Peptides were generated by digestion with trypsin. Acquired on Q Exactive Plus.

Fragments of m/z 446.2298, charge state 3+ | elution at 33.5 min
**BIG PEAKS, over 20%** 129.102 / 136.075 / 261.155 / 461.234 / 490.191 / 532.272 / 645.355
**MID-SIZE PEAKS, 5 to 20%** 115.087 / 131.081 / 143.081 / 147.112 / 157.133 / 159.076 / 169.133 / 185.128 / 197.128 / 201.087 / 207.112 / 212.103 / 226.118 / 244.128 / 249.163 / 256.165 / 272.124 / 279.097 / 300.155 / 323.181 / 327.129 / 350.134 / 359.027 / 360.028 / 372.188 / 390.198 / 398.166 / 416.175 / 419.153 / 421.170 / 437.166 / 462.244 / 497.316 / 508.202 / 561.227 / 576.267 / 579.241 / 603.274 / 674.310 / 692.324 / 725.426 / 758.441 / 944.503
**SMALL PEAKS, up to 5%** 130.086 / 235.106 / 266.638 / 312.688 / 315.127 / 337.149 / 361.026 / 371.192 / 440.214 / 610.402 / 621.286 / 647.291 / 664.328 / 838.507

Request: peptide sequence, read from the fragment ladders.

Precursor m/z = 446.2298, charge = 3+, neutral mass = 1335.668 Da.

y series from the C-terminal end, starting value H2O + H+ (19.018):
y1 147.112: +128.094 = K
y2 261.155: +114.043 = N
y3 390.198: +129.043 = E
y4 461.234: +71.036 = A
y5 532.272: +71.038 = A
y6 645.355: +113.083 = L/I
y7 758.441: +113.086 = L/I
y 944.503: +186.062 = a gap (could be W, or A + D, or E + G, in either order)
Remainder from the last y ion to MH+: 392.17 = an unread stretch

b ions: N-terminus first, starting mass one proton (1.007):
b2 159.076: +158.069 = a gap (could be A + S, or G + T, in either order)
b 508.202: +349.126 = a gap (could be W + Y, in either order)
b 579.241: +71.039 = A
b 692.324: +113.083 = L/I

Joining the ladders at b 159.076 and y 944.503: 234.10 = a gap (could be A + Y, or F + S, or H + P, in either order)
Joining the ladders at b 508.202 and y 944.503: 115.02 = D

Sequence with mass gaps: <gap 158.069><gap 234.10>DALLAAENK. Mass does not tell L from I, so L stands for either.

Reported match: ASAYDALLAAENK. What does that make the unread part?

- AS: calculated 158.069, observed 158.069
- AY: calculated 234.100, observed 234.10
Calculated mass 1335.667 Da; observed 1335.668 Da.

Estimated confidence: near certain, 99%
Ion assignments: 532.27 (y5) | 461.23 (y4) | 645.36 (y6) | 261.16 (y2) | 129.10 (y1-18) | 136.08 (imm. Y) | 490.19 (b5-18) | 350.13 (internal-AYD) | 372.19 (y3-18) | 131.08 (y2^2+) | 159.08 (b2) | 579.24 (b6) | 390.20 (y3) | 692.32 (b7) | 508.20 (b5) | 561.23 (b6-18) | 185.13 (internal-AL) | 207.11 (internal-AY-28) | 212.10 (b3-18) | 143.08 (internal-AA) | 147.11 (y1) | 157.13 (internal-AL-28) | 279.10 (internal-YD) | 244.13 (y2-17) | 674.31 (b7-18) | 115.09 (internal-AA-28) | 944.50 (y9) | 758.44 (y7) | 323.18 (y6^2+) | 437.17 (internal-SAYD) | 256.17 (internal-LAA) | 272.12 (internal-AAE) | 421.17 (internal-AYDA) | 201.09 (internal-AE) | 300.16 (internal-DAL) | 235.11 (internal-AY) | 266.64 (y5^2+) | 315.13 (internal-AEN) | 130.09 (y1-17) | 664.33 (a7)